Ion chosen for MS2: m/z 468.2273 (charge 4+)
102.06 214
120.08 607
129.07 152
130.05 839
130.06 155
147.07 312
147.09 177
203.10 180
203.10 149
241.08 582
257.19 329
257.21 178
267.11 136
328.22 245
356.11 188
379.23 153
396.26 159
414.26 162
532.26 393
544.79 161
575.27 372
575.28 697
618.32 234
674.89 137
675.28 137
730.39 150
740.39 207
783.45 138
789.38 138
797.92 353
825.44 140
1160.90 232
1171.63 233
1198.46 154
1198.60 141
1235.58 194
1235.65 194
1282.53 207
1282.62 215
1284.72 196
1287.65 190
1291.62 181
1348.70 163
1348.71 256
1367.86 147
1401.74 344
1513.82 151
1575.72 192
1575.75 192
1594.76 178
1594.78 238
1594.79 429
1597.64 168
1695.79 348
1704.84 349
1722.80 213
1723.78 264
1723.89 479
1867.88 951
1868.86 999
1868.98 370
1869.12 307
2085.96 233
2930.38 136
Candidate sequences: {"KALTFM(+15.99)KDHFLMDEQ": "90%"}
Molecular formula: C83H128N20O25S2
Monoisotopic mass: 1868.8801 Da
Matched intensity: 27%
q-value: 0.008
Protein's organism: Homo sapiens
Measured neutral mass: 1868.880 Da
Order not shown by the fragments: K1-H9
Marked peaks:
120.08 F immonium
129.07 y1-H2O
130.05 y1-NH3
396.26 b4-H2O
532.26 b13³⁺
544.79 b9²⁺
575.28 b14³⁺
618.32 b10²⁺
740.39 b12²⁺
789.38 b13-NH3²⁺
1171.63 b10-CH4SO
1284.72 b11-CH4SO
1348.71 b11
1594.78 b13
1723.78 y14-H2O

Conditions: Derived from Homo sapiens. The sample: run type: fraction series; strain: IHW09004; material: HLA-homozygous B lymphoblastoid cells; medium: RPMI with 15% fetal bovine serum and sodium pyruvate; extract: HLA-DQ-bound peptides (SPVL3 antibody affinity eluate); fraction: RP-HPLC fraction 22. Data were acquired on peptides that had not been treated with a protease. Recorded on TripleTOF 5600.